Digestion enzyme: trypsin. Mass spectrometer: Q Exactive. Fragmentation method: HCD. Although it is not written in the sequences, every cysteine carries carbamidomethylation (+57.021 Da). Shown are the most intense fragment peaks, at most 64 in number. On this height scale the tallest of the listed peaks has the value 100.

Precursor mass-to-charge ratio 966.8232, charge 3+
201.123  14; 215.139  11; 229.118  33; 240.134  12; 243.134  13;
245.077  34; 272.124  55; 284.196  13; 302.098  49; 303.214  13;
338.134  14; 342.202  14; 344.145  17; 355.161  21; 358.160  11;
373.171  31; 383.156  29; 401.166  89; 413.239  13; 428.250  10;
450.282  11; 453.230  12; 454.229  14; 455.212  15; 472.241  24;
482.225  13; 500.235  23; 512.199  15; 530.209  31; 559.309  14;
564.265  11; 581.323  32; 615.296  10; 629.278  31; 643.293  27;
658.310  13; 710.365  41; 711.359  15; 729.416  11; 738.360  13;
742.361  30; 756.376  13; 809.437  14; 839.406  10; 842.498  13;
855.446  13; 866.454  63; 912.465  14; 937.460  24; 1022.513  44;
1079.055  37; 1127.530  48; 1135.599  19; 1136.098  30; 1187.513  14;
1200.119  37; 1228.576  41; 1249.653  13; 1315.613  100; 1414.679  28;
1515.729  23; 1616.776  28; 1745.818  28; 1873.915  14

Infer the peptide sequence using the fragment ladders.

Neutral precursor mass: 2897.448 Da, from m/z 966.8232 at charge 3+.

Take water plus a proton (19.018) as the start and read the y series from the C-terminus:
y2 303.214: +284.196 = a gap that may be K + R (this step gives no order)
y3 450.282: +147.068 = F
y4 581.323: +131.041 = M
y5 710.365: +129.042 = E
y6 809.437: +99.072 = V
y7 866.454: +57.017 = G
y9 1127.530: +261.076 = a gap that may be C(+57.02) + T, or M(+15.99) + N (this step gives no order)
y10 1228.576: +101.046 = T
y11 1315.613: +87.037 = S
y12 1414.679: +99.066 = V
y13 1515.729: +101.050 = T
y14 1616.776: +101.047 = T
y15 1745.818: +129.042 = E
y16 1873.915: +128.097 = K
Remainder from the last y ion to MH+: 1024.54 = a gap, left open

b series, read from the N-terminus, starting from a proton (1.007):
b ion 272.124: +271.117 = a gap that may be D + R (this step gives no order)
b ion 401.166: +129.042 = E
b ion 500.235: +99.069 = V
b ion 629.278: +129.043 = E
b ion 742.361: +113.083 = L/I
b ion 855.446: +113.085 = L/I
b ion 912.465: +57.019 = G

Between the cleavages of b 912.465 and y 1873.915, by the precursor mass: 113.08 = L/I

So far the sequence reads [gap 271.117]EVELLGLKETTVST[gap 261.076]GVEMF[gap 284.196], with masses in place of the unread parts. I and L are not distinguished.

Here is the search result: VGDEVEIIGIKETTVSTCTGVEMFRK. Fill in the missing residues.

271.117 = VGD (calculated 271.117)
261.076 = C[+57.0215]T (calculated 261.078)
284.196 = RK (calculated 284.196)
Total: 2897.451 Da calculated, 2897.448 Da from the precursor.

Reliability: high
Labelled peaks: {"internal TV": 201.123, "internal EI-CO": 215.139, "internal EV": 229.118, "internal EI": 243.134, "internal DE": 245.077, "b3": 272.124, "internal IIG": 284.196, "internal GDE": 302.098, "y2": 303.214, "internal VEI": 342.202, "internal DEV": 344.145, "internal EVE": 358.160, "a4": 373.171, "b4-H2O": 383.156, "b4": 401.166, "internal EIIG": 413.239, "internal GIKE": 428.250, "y3": 450.282, "a5": 472.241, "b5-H2O": 482.225, "b5": 500.235, "y9²⁺": 564.265, "y4": 581.323, "b6": 629.278, "y11²⁺": 658.310, "y5": 710.365, "b7": 742.361, "y6": 809.437, "b8": 855.446, "y7": 866.454, "b9": 912.465, "y16²⁺": 937.460, "y18²⁺": 1022.513, "y19²⁺": 1079.055, "y9": 1127.530, "y20²⁺": 1135.599, "y20²⁺ 13C": 1136.098, "y21²⁺": 1200.119, "y10": 1228.576, "y22²⁺": 1249.653, "y11": 1315.613, "y12": 1414.679, "y13": 1515.729, "y14": 1616.776, "y15": 1745.818, "y16": 1873.915}